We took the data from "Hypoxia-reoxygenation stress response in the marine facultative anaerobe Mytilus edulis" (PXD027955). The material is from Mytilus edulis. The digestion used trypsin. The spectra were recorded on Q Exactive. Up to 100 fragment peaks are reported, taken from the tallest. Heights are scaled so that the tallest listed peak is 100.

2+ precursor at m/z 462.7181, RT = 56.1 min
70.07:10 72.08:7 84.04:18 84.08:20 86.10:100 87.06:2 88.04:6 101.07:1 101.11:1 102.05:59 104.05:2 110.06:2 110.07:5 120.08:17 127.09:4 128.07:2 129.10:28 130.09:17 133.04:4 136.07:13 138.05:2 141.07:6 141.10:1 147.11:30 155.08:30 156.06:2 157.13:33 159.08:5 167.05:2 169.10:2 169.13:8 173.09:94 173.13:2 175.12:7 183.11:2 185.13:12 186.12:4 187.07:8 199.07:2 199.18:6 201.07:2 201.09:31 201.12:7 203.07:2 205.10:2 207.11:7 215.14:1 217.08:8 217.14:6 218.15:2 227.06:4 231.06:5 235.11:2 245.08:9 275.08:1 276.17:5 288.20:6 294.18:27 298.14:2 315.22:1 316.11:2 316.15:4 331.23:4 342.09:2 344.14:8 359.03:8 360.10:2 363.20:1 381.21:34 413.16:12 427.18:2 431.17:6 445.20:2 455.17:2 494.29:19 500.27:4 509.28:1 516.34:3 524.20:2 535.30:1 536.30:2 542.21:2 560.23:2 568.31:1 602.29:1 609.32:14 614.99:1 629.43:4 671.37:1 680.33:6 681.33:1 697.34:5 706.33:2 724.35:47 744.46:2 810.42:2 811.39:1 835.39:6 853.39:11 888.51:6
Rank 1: AEDDLSFK, 99%
Formula: C40H61N9O16 | Calculated monoisotopic mass: 923.4236 Da | Precursor error: -2.1 ppm | Matched intensity: 69% | Backbone bonds with an ion: 7 of 7 | From protein: Tyrosine-protein kinase (MEDL_6393, A0A8S3Q462) | Taxon: Mytilus edulis | Order not fixed by the main ion series: none
Fragment ions: 147.11 [y1], 294.18 [y2], 381.21 [y3], 494.29 [y4], 609.32 [y5], 724.35 [y6], 853.39 [y7], 201.09 [b2], 316.11 [b3], 129.10 [y1-H2O], 130.09 [y1-NH3], 276.17 [y2-H2O], 363.20 [y3-H2O], 706.33 [y6-H2O], 173.09 [a2], 173.13 [internal LS-CO], 183.11 [internal LS-H2O], 201.12 [internal LS], 203.07 [internal DD-CO], 207.11 [internal SF-CO], 217.08 [internal ED-CO], 227.06 [internal ED-H2O], 231.06 [internal DD], 235.11 [internal SF], 245.08 [internal ED], 298.14 [internal DLS-H2O], 316.15 [internal DLS], 342.09 [internal EDD-H2O], 344.14 [internal DDL], 360.10 [internal EDD], 431.17 [internal DDLS], 84.04 [imm E-H2O], 84.08 [imm K-NH3], 86.10 [imm L/I], 88.04 [imm D], 101.11 [imm K], 102.05 [imm E], 120.08 [imm F]